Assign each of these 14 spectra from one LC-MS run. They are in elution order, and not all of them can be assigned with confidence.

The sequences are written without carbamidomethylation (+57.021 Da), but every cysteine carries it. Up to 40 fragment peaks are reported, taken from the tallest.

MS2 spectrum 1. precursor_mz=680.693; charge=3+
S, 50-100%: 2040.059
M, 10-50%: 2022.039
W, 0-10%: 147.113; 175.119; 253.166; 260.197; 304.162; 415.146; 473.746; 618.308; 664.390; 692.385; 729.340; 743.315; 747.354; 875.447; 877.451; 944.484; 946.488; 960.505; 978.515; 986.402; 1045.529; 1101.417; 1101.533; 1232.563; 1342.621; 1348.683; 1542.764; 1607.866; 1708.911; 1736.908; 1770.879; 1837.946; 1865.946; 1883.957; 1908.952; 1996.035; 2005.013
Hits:
- IRVEGHANTTTGTLREER [high, 90%]
Peak identities:
  175.119 y1
  253.166 b2-NH3
  304.162 y2
  664.390 a6
  692.385 b6
  944.484 y8-NH3
  960.505 b9-H2O
  978.515 b9
  1045.529 y9-NH3
  1348.683 y12
  1542.764 y14
  1607.866 b15
  1708.911 a16
  1736.908 b16
  1770.879 y16
  1837.946 a17
  1865.946 b17
  1908.952 y17-H2O
  2040.059 p

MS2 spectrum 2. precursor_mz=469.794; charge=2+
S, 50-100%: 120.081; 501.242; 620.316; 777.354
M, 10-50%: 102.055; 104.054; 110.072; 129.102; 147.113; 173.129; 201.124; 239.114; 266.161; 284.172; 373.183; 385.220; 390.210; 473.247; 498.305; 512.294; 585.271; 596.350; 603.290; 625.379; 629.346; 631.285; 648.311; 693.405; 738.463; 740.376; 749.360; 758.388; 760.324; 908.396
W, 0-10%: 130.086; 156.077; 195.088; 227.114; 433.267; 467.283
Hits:
- TVIIISHR [low, 60%]
- TVLLISHR [very low, 30%]
Peak identities, taking the likeliest candidate:
  110.072 immonium H
  173.129 a2
  201.124 b2
  512.294 y4
  625.379 y5
  738.463 y6

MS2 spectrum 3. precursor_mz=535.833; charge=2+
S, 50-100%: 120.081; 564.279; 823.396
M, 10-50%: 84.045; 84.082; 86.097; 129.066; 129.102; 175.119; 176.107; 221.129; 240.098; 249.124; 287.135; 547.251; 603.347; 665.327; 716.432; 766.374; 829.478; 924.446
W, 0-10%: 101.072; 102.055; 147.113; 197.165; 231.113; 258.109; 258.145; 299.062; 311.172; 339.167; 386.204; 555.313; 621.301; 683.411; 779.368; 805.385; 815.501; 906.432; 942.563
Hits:
- KIEAQLLQK [high, 90%]
Peak identities:
  84.045 immonium E-H2O
  84.082 immonium K-NH3
  86.097 immonium L/I
  101.072 immonium Q
  102.055 immonium E
  129.102 y1-H2O
  147.113 y1
  258.145 y2-NH3
  683.411 b6
  829.478 y7
  942.563 y8
Apparently also in the isolation window: FTGTTPYER/2 at m/z 536.26, with y1 175.119, b2 249.124, y4 564.279, y5 665.327, y6 766.374, y7 823.396, y8 924.446

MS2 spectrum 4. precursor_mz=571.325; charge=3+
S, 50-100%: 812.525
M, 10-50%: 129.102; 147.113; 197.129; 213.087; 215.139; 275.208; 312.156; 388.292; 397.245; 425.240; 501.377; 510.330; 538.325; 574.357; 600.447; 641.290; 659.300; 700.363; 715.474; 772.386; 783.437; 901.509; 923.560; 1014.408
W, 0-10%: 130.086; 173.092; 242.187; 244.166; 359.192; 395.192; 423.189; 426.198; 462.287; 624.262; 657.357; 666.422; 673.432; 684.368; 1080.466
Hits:
- AEKNESLQPDVILKK [very high, 99%]
Peak identities:
  129.102 y1-H2O
  130.086 y1-NH3
  147.113 y1
  173.092 a2
  213.087 internal-PD
  242.187 internal-LK
  275.208 y2
  312.156 b3-NH3
  388.292 y3
  425.240 internal-PDVI
  426.198 b4-NH3
  462.287 y8-NH3^2
  501.377 y4
  538.325 internal-PDVIL
  600.447 y5
  641.290 b6-H2O
  659.300 b6
  666.422 internal-PDVILK
  715.474 y6
  772.386 b7
  783.437 b14^2
  812.525 y7
  923.560 y8-NH3

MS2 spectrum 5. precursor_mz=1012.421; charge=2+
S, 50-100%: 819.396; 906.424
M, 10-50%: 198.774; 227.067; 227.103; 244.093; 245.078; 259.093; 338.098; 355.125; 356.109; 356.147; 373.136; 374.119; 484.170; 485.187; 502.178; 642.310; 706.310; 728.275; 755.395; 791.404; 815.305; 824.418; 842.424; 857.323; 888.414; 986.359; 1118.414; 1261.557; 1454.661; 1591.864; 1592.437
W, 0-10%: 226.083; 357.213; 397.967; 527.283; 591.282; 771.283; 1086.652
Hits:
- KLDSM[+15.9949]DISPEEEQDEEN [high, 90%]
Peak identities:
  227.103 internal-PE
  244.093 y2-H2O
  245.078 y2-NH3
  259.093 internal-EE
  356.147 internal-PEE
  357.213 b3
  373.136 y3-H2O
  374.119 y3-NH3
  485.187 internal-PEEE
  502.178 internal-EEQD
  527.283 b5-CH4SO
  591.282 b5
  642.310 b6-CH4SO
  706.310 b6
  728.275 internal-PEEEQD
  755.395 b7-CH4SO
  819.396 b7
  842.424 b8-CH4SO
  888.414 b8-H2O
  906.424 b8
  1118.414 y9
  1261.557 b11
  1454.661 b13-CH4SO

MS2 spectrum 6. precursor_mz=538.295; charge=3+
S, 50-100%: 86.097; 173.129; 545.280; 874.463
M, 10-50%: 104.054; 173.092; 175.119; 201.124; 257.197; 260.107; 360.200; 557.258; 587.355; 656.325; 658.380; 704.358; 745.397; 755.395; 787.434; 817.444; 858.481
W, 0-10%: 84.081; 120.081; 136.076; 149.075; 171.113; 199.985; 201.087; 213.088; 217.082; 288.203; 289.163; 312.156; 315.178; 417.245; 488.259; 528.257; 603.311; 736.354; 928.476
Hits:
- KESPDVVLSIGQAGGR [very high, 99%]
Peak identities:
  84.081 immonium K-NH3
  86.097 immonium L/I
  171.113 internal-IG
  173.092 b3^2
  173.129 internal-LS-CO
  175.119 y1
  201.124 internal-LS
  213.088 internal-PD
  217.082 internal-ES
  289.163 y3
  312.156 internal-PDV
  360.200 y4
  488.259 y5
  528.257 y6-NH3
  545.280 y6
  557.258 b5
  656.325 b6
  745.397 y8
  755.395 b7
  858.481 y9
Apparently also in the isolation window: MQITADELR/2 at m/z 538.77, with b2 260.107, y2 288.203, y3 417.245, y5 603.311, y6 704.358, y7 817.444

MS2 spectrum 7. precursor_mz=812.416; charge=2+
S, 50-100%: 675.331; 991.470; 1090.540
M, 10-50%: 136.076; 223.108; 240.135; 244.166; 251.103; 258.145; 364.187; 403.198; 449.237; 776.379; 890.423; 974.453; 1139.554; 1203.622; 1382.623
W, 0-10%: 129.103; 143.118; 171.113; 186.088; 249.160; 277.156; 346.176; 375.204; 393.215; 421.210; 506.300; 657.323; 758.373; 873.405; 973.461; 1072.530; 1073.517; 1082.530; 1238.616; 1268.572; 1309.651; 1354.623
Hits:
- GLSYLVTNTPESGSAK [very high, 99%]
Peak identities:
  129.103 y1-H2O
  136.076 immonium Y
  143.118 a2
  171.113 b2
  223.108 internal-SY-CO
  240.135 b3-H2O
  249.160 internal-YL-CO
  251.103 internal-SY
  258.145 b3
  277.156 internal-YL
  346.176 internal-LSY-H2O
  364.187 internal-LSY
  393.215 a4
  403.198 b4-H2O
  421.210 b4
  449.237 y5
  657.323 y7-H2O
  675.331 y7
  758.373 y8-H2O
  776.379 y8
  890.423 y9
  973.461 y10-H2O
  991.470 y10
  1072.530 y11-H2O
  1073.517 y11-NH3
  1090.540 y11
  1203.622 y12

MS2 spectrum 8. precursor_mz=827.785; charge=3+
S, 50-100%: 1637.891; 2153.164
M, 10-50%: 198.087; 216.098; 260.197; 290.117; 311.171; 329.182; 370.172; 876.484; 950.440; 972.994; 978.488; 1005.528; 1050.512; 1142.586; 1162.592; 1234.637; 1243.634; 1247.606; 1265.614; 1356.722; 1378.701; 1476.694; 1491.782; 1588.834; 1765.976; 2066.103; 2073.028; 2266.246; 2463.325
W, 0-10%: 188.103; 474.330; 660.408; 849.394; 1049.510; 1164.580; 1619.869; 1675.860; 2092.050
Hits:
- QSISGGSVKPALLTHESEWTLLK [very high, 99%]
Peak identities:
  188.103 a2
  198.087 b2-H2O
  216.098 b2
  260.197 y2
  311.171 b3-H2O
  329.182 b3
  474.330 y4
  660.408 y5
  876.484 y7
  1005.528 y8
  1142.586 y9
  1243.634 y10
  1356.722 y11
  1588.834 b16-NH3
  1619.869 y14-H2O
  1637.891 y14
  1675.860 b17-NH3
  1765.976 y15
  2092.050 b20-NH3
  2153.164 y20
  2266.246 y21
Apparently also in the isolation window: GMTMAIVTHEMSFAK/2 at m/z 827.39, with b3 290.117, y7 849.394, y8 950.440, y9 1049.510, y10 1162.592

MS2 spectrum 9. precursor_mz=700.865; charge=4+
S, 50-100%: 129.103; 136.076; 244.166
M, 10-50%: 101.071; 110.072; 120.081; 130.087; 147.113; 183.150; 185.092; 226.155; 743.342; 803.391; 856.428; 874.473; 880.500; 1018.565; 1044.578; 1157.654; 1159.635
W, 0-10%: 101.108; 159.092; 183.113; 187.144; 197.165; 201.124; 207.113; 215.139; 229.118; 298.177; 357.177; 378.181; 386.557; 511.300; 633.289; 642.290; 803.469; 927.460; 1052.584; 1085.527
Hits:
- KHIPSLTLYQSFDGFDAGAQLVQHK [low, 60%]
Peak identities:
  101.071 immonium Q
  101.108 a1
  110.072 immonium H
  120.081 immonium F
  129.103 y1-H2O
  130.087 y1-NH3
  136.076 immonium Y
  147.113 y1
  298.177 internal-IPS
  511.300 y4
  880.500 y8
Apparently also in the isolation window: KIDLQFELGIPK/2 at m/z 700.91, with y2 244.166, y7 803.469, b7 874.473, b9 1044.578, b10 1157.654, y10 1159.635

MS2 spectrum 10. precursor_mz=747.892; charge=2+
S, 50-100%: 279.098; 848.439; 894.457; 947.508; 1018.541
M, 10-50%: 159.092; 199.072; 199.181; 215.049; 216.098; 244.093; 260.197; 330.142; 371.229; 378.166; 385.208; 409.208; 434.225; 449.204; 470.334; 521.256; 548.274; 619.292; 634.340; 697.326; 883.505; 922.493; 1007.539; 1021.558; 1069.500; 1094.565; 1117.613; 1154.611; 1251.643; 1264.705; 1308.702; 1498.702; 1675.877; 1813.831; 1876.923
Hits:
- YDVVAVVDLSTDAK [very high, 99%]
Peak identities:
  279.098 b2
  378.166 b3
  385.208 internal-DVVA
  434.225 y4
  521.256 y5
  548.274 b5
  634.340 y6
  848.439 y8
  947.508 y9
  1018.541 y10
  1117.613 y11
Apparently also in the isolation window: SQNVWENDDFIFKDDEIK/3 at m/z 748.02, with b2 216.098, y2 260.197, b3 330.142, y5 619.292, y7 894.457, y8 1007.539, y9 1154.611, y12 1498.702, y14 1813.831

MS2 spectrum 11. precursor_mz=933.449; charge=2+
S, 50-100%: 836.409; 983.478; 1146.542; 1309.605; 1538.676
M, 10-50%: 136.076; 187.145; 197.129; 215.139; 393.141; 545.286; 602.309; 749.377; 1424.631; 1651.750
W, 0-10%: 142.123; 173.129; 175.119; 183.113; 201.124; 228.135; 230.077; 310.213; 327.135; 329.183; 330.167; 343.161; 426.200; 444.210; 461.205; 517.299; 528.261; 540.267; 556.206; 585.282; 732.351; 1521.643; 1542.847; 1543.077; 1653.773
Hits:
- LTINDYYFSFGPCLR [very high, 99%]
Peak identities:
  136.076 immonium Y
  175.119 y1
  187.145 a2
  197.129 b2-H2O
  215.139 b2
  228.135 internal-IN
  230.077 internal-ND
  310.213 b3-H2O
  327.135 internal-YY
  329.183 internal-TIN
  343.161 internal-IND
  393.141 internal-NDY
  444.210 internal-TIND
  528.261 y4-NH3
  540.267 b5-NH3
  545.286 y4
  556.206 internal-NDYY
  585.282 y5-NH3
  602.309 y5
  732.351 y6-NH3
  749.377 y6
  836.409 y7
  983.478 y8
  1146.542 y9
  1309.605 y10
  1424.631 y11
  1521.643 y12-NH3
  1538.676 y12
  1651.750 y13

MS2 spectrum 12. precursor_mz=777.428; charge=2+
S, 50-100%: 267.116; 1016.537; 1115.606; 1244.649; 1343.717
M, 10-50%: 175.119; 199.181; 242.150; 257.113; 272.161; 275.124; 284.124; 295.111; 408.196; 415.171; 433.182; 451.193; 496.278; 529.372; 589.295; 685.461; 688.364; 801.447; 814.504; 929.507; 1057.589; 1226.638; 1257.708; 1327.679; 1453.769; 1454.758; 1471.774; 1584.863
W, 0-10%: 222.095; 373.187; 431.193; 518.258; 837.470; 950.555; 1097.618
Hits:
- LIDDFLELVSVYK [high, 90%]
Peak identities:
  199.181 a2
  496.278 y4
  837.470 y7
  950.555 y8
  1097.618 y9
  1327.679 y11
Apparently also in the isolation window: TGIFPADPFQSLDQEGVGLLVK/3 at m/z 777.75, with b3 272.161, y5 529.372, y7 685.461, y8 814.504, y10 1057.589, y12 1257.708

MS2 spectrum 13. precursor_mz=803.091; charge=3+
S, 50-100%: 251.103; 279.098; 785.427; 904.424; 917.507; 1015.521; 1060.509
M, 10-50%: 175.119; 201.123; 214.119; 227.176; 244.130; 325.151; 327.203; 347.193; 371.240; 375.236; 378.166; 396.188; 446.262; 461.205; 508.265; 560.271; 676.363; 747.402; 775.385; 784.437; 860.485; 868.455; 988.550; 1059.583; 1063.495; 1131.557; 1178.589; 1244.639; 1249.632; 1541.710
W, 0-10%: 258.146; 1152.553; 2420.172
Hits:
- KANIDPSAAFYAVAAGIAATESLR [very high, 99%]
Peak identities:
  175.119 y1
  201.123 internal-SL
  244.130 y4-NH3^2
  375.236 y3
  508.265 b10^2
  676.363 y6
  747.402 y7
  860.485 y8
  868.455 b9
  917.507 y9
  988.550 y10
  1015.521 b10
  1059.583 y11
  1178.589 b11
  1249.632 b12
Apparently also in the isolation window: DYVTVEGELGVLAGVEDDVVAEK/3 at m/z 802.74, with b2 279.098, y3 347.193, b3 378.166, y4 446.262, y7 775.385, y8 904.424, b10 1063.495, y11 1131.557, y12 1244.639

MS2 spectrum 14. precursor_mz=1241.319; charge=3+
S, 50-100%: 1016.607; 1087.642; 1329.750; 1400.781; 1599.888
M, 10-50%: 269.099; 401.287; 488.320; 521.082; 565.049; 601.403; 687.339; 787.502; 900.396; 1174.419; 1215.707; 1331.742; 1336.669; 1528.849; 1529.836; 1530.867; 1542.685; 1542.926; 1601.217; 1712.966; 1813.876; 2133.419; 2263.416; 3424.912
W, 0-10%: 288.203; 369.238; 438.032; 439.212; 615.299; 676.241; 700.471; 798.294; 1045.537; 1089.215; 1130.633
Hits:
- EMVDYTKNQILVQSGTAMLAQANQATQSVLSLLR [high, 90%]
Peak identities:
  288.203 y2
  401.287 y3
  488.320 y4
  601.403 y5
  700.471 y6
  787.502 y7
  1016.607 y9
  1087.642 y10
  1215.707 y11
  1329.750 y12
  1400.781 y13
  1528.849 y14
  1599.888 y15
  1712.966 y16

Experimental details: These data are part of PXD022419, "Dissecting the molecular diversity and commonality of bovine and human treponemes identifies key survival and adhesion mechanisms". Cell pellets lysed in SDS/DTT with heating and sonication, FASP digestion with trypsin, desalted; nanoLC on a 50 cm C18 column with a 90 min gradient; Q Exactive data-dependent top-10 HCD. The sample: organism: Treponema phagedenis; material: cell pellet. Enzyme: trypsin. MS instrument: Q Exactive.